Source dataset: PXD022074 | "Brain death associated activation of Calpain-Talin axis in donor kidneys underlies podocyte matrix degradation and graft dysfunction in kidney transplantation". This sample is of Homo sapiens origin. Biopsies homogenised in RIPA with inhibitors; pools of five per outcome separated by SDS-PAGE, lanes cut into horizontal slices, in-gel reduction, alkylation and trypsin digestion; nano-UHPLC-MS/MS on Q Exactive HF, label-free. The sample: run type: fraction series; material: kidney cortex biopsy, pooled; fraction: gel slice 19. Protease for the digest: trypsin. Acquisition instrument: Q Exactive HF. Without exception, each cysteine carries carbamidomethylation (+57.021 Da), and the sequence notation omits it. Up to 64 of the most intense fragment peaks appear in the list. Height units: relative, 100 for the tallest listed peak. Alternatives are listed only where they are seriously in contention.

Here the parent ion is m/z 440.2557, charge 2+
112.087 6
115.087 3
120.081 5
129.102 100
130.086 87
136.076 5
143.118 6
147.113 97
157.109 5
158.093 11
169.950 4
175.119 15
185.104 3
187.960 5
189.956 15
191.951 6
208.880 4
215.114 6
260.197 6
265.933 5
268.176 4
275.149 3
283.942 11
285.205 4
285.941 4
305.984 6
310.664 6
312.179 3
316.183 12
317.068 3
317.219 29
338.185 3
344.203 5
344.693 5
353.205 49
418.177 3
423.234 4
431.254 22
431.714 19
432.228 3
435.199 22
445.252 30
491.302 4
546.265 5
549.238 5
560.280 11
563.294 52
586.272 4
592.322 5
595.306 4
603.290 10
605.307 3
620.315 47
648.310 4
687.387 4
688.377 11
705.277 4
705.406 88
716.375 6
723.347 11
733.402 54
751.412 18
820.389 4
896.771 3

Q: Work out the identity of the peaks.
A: 112.087 = immonium R-NH3, 129.102 = y1-H2O+, 130.086 = y1-NH3+, 136.076 = immonium Y, 147.113 = y1+, 260.197 = y2+, 268.176 = b2-NH3+, 285.205 = b2+, 310.664 = b5++, 317.219 = y3+, 431.254 = parent-H2O++, 435.199 = internal-RYD, 546.265 = b4-NH3+, 563.294 = b4+, 592.322 = a5+, 595.306 = y5+, 603.290 = b5-NH3+, 620.315 = b5+, 705.406 = a6+, 716.375 = b6-NH3+, 733.402 = b6+, 751.412 = y6+

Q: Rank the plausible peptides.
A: KRYDGLK [confident]

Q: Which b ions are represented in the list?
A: b2, b4, b5 and b6.